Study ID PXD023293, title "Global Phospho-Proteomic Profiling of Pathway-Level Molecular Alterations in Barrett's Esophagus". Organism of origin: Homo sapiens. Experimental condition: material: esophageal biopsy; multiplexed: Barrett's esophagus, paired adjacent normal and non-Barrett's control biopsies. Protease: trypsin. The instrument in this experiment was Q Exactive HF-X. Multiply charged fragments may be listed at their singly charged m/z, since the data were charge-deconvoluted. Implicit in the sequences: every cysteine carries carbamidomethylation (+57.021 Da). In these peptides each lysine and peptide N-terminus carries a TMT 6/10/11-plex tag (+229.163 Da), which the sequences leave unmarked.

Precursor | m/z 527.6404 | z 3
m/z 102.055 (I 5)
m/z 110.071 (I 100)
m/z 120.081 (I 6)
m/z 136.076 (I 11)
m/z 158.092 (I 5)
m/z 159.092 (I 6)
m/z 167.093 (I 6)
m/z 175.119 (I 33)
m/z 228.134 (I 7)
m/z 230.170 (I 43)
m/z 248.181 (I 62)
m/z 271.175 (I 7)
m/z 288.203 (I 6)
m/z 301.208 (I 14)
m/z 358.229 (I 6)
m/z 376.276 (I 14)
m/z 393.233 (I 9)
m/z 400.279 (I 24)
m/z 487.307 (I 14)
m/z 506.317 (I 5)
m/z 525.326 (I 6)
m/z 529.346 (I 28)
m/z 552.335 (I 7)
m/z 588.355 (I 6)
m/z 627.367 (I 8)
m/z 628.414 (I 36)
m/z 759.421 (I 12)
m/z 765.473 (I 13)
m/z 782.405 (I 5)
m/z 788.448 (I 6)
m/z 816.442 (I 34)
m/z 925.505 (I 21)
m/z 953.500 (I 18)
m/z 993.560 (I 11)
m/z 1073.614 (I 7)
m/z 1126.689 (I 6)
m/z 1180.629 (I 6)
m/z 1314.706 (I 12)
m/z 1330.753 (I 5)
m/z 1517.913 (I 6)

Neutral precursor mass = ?
With 1.00728 as the proton mass, (m/z − 1.00728) × 3 = 1579.899 Da.

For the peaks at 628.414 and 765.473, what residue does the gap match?
The spacing of 137.059 matches histidine (H), whose residue mass is 137.059.

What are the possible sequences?
AVSTGGGGHVQLLR
Conf.: 99%

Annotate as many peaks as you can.
imm. H 110.07 | whole tag 230.17 | y5 628.41 | b8 816.44 | y1 175.12 | y4 529.35 | b2 400.28 | a9 925.51 | b9 953.50 | b1 301.21 | b3 487.31 | y6 765.47 | b7 759.42 | y10 993.56 | b5-H2O 627.37 | y2-NH3 271.18 | internal-VQ 228.13 | a8 788.45 | b11 1180.63 | b4 588.36 | y2 288.20 | y1-NH3 158.09

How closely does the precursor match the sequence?
The deviation from the calculated m/z of 527.6405 is -0.2 ppm.